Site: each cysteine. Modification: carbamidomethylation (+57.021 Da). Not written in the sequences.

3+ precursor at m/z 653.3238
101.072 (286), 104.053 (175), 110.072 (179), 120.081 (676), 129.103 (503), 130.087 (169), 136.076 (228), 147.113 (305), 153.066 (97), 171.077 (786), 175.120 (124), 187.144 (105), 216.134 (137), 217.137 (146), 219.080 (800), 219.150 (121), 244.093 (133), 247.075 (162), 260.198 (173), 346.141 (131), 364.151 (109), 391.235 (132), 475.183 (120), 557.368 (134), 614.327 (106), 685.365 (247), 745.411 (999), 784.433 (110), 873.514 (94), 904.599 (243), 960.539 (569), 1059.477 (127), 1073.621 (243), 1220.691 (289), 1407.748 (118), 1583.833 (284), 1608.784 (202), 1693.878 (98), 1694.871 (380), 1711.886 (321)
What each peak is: 745.411 -> y7, 219.080 -> a2, 120.081 -> Imm-F, 960.539 -> y9, 129.103 -> y1-H2O, 1694.871 -> y15-NH3, 1711.886 -> y15, 147.113 -> y1, 1220.691 -> y11, 101.072 -> Imm-Q, 1583.833 -> y14, 1073.621 -> y10, 104.053 -> Imm-M, 260.198 -> y2, 130.087 -> y1-NH3, 247.075 -> b2, 216.134 -> internal SK, 244.093 -> internal QD, 346.141 -> internal DTF-H2O, 364.151 -> internal DTF, 1693.878 -> y15-H2O, 873.514 -> y8
Sequences that fit:
1. DMQDTFFISKPATSELK [firm]
Theoretical neutral mass: 1956.9503 Da
Cleavages seen: 9 of 16
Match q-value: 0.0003
Protein match: phenylalanine--tRNA ligase (Tb11.01.5710, Q382C5)
Order not shown by the fragments: D1-M2, D4-F6, P11-E15

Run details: Species: Trypanosoma brucei. The sample: material: cells; time: bloodstream form. Protease used: trypsin. Instrument: Q Exactive. Note that fragments of known charge are reported as if singly charged.